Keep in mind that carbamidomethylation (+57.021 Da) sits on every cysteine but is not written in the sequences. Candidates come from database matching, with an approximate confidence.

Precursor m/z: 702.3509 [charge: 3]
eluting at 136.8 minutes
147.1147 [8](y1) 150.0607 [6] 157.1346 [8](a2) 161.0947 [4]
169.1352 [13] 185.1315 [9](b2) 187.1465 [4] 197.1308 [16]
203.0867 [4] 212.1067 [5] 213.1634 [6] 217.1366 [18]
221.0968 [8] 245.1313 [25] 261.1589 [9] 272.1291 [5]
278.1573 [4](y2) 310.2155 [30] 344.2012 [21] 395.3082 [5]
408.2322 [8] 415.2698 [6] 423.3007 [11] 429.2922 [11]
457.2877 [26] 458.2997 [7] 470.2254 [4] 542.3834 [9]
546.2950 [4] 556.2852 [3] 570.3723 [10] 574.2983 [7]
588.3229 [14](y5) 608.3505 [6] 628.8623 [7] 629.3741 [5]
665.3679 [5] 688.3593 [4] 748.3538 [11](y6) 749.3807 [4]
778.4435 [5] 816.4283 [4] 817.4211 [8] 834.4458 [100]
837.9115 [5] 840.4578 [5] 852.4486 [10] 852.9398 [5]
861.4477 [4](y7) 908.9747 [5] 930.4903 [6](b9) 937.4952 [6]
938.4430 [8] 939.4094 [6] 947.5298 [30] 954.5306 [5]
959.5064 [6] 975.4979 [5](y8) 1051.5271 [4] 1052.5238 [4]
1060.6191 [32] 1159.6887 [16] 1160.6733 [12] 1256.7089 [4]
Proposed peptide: ALLESMVDAAENLCPNVMK (prob. 90%)
Mods: only the fixed ones
Chemical formula: C88H149N23O30S3
Precursor mass error: +14.5 ppm
Share of listed intensity explained: 10%
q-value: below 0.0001
Protein: F-actin-uncapping protein LRRC16A (CARMIL1, Q5VZK9)
Location: 777-795
Precursor neutral mass: 2104.031 Da

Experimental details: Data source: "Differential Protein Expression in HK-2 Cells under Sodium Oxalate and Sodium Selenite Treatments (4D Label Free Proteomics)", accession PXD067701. In terms of species, the sample is from Homo sapiens. Experimental condition: strain: HK-2; material: cells. Protein cleavage by trypsin. Fragmentation: HCD; instrument: Q Exactive.